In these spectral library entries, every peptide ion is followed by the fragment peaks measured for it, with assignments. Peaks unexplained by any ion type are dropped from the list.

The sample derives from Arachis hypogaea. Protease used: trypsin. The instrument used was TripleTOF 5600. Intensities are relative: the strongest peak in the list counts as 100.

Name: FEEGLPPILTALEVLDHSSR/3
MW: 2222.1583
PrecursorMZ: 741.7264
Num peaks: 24
175.12 48 y1+
249.13 100 a2+
262.15 22 y2+
277.12 62 b2+
300.15 22 int EGL
316.11 24 int EEG
349.18 29 y3+
463.19 20 b4+
468.24 16 y4-H2O+
469.22 16 y4-NH3+
486.24 84 y4+
576.27 17 b5+
601.26 18 y5+
697.31 14 y6-NH3+
813.43 76 y7+
824.45 68 y15++
942.46 36 y8+
1055.54 34 y9+
1126.57 56 y10+
1210.60 12 y11-NH3+
1227.63 50 y11+
1340.72 26 y12+
1453.81 30 y13+
1550.87 20 y14+
Certainty: almost certain

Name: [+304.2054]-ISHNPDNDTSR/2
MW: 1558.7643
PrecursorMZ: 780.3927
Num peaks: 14
110.07 80 immonium H
158.09 22 y1-NH3+
175.12 31 y1+
262.15 21 y2+
363.20 52 y3+
418.29 17 b1+
592.26 34 y5+
614.40 38 a3+
689.28 21 y6-H2O+
707.31 29 y6+
804.33 48 y7+
918.40 100 y8+
1055.44 85 y9+
1142.50 66 y10+
Certainty: almost certain

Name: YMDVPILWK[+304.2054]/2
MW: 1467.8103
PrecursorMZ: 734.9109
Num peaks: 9
136.08 56 immonium Y
267.12 42 a2+
295.11 22 b2+
410.14 100 b3+
451.32 87 y1+
637.40 60 y2+
750.48 38 y3+
960.62 66 y5+
1174.71 11 y7+
Certainty: almost certain

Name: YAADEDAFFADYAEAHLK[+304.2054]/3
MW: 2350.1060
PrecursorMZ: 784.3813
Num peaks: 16
136.08 97 immonium Y
207.11 82 a2+
235.11 100 b2+
306.15 16 b3+
421.17 16 b4+
451.31 95 y1+
564.40 45 y2+
701.47 36 y3+
772.50 28 y4+
808.42 29 y11++
901.54 16 y5+
972.57 21 y6+
1250.69 17 y8+
1321.70 22 y9+
1468.77 53 y10+
1801.87 25 y13+
Certainty: almost certain